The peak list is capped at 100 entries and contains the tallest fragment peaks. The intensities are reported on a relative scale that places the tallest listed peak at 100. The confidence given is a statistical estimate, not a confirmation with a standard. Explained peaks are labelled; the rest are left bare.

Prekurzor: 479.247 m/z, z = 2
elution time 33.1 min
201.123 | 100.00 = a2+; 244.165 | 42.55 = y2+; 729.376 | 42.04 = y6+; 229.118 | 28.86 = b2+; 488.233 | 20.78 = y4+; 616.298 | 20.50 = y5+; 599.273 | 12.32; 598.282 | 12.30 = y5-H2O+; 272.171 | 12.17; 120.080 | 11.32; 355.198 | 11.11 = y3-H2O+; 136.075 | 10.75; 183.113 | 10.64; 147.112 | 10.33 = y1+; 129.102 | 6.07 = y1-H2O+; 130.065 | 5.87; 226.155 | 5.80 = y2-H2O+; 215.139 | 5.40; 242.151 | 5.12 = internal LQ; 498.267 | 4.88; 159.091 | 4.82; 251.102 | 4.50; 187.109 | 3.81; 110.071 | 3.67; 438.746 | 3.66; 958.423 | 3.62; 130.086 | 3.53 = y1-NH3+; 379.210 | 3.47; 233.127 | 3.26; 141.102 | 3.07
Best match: DLLQDEPK - confident
Monoisotopic mass: 956.4815 Da
Matched intensity: 74%
Protein's organism: Canis lupus
Measured neutral mass: 956.479 Da
Order not shown by the fragments: D1-L2, D5-E6

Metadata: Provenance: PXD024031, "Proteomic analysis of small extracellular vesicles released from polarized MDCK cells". Source species: Canis lupus familiaris. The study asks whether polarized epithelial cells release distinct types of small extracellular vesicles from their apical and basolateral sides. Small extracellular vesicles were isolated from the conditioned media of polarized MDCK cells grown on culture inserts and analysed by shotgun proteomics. Sample conditions: strain: MDCK; material: small extracellular vesicles (100,000 g pellet) from conditioned medium; medium: culture medium without fetal bovine serum. Peptides were produced with trypsin as the protease. Mass spectrometer used: Q Exactive.